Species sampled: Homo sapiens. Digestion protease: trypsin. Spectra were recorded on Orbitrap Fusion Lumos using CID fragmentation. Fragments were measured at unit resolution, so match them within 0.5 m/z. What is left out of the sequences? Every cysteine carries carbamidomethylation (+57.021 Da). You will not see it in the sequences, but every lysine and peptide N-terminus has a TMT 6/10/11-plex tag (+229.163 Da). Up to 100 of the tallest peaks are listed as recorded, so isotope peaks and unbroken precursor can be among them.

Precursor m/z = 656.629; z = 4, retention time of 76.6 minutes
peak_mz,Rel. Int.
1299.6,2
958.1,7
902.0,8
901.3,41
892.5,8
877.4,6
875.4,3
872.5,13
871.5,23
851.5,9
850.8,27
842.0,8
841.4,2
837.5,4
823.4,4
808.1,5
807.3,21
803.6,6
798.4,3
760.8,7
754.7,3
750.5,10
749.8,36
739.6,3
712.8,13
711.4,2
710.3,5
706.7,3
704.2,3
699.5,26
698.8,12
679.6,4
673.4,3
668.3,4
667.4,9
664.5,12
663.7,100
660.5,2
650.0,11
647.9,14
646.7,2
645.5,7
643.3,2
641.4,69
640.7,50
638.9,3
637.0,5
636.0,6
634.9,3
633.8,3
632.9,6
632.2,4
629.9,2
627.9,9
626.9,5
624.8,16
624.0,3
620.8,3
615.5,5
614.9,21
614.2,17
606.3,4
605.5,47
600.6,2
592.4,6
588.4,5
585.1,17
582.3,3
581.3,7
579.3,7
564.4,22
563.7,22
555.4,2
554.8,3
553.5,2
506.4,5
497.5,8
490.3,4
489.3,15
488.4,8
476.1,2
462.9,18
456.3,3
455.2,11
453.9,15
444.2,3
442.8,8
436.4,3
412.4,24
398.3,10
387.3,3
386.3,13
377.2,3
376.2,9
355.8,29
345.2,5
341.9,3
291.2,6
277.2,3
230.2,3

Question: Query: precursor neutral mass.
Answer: Applying (m/z − 1.00728) × 4 yields 2622.487 Da.

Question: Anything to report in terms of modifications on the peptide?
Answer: None.

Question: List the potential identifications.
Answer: DVHEITSDTAPKPDAVLK, 0.99

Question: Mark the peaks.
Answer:
ion	m/z
b1	345.2
b4++	355.8
y1	376.2
y1 isotope	377.2
b5++	412.4
b2	444.2
b6++	462.9
y2	489.3
y2 isotope	490.3
a3	553.5
b8++	563.7
b3	581.3
b3 isotope	582.3
b12+++	585.1
y3	588.4
b9-H2O++	605.5
b9++	614.2
b10-H2O++	640.7
y4-H2O	641.4
b10++	650.0
y8++	663.7
y9++ or b11++	698.8
b4	710.3
b4 isotope	711.4
b16+++	712.8
y10++	749.8
y11++	807.3
b5	823.4
y12++	850.8
y6	871.5
y6 isotope	872.5
y13++	901.3

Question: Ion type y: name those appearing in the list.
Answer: y1, y2, y3, y6, y8, y10, y11, y12 and y13.

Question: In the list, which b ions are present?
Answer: b1, b2, b3, b4, b5, b6, b8, b9, b10, b12 and b16.